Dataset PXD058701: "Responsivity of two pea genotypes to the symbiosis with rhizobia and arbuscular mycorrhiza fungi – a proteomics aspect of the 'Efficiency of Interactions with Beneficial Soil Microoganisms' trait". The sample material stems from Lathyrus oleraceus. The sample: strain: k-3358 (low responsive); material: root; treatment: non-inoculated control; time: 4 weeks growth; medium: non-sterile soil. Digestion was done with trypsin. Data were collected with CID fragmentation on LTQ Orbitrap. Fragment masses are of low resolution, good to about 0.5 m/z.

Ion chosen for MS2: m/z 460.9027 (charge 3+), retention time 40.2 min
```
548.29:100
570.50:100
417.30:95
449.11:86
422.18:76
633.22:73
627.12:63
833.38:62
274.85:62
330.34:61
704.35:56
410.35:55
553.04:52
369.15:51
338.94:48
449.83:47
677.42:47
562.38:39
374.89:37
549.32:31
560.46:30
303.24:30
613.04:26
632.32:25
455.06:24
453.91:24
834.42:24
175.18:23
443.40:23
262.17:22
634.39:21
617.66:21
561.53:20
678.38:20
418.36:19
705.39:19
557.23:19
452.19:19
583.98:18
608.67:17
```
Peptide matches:
* LRYDRDAQTSR	high, 85%
* another sequence or form	very low, 15%
Molecular formula: C56H93N21O20 | Mass error: -3.1 ppm | Intensity explained: 42% | Backbone bonds with an ion: 5 of 10 | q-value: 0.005 | Protein: Fimbrin-5 (KIW84_074746, A0A9D4VUY1) | Stretches of unproven order: L1-D4, A7-T9
Annotation:
y1 175.18
y2 262.17
b4 2+ 274.85
b6 2+ 410.35
y7 2+ 417.30
p-H2O 3+ 455.06
b4 548.29
b4 isotope 549.32
b9 2+ 560.46
y5 562.38
y6 677.42
y6 isotope 678.38
b5 704.35
b5 isotope 705.39
y7 833.38
y7 isotope 834.42